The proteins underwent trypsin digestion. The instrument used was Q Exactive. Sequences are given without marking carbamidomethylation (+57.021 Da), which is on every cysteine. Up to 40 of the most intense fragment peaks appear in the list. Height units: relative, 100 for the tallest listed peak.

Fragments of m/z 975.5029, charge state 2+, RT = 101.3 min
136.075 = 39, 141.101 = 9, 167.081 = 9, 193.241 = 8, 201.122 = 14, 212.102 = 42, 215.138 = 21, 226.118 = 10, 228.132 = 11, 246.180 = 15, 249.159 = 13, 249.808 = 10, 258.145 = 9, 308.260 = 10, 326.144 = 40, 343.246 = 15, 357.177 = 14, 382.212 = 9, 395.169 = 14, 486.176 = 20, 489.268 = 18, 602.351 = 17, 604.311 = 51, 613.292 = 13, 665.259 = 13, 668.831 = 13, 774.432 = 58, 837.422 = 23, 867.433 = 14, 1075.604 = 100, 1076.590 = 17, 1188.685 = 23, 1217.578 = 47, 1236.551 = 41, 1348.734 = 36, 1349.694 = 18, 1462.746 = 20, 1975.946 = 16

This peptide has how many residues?
A total of 17 residues.

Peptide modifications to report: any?
None.

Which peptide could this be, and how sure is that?
YLPNNCITSIATLENVK (99%)

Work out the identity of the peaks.
246.180: y2+
489.268: y4+
602.351: y5+
774.432: y7+
1075.604: y10+
1188.685: y11+
1348.734: y12+
1462.746: y13+
837.422: y15++
249.159: a2+
201.122: int(SI)
212.102: int(PN)
215.138: int(IT)
326.144: int(PNN)
357.177: int(LEN)
486.176: int(PNNC)
136.075: imm. Y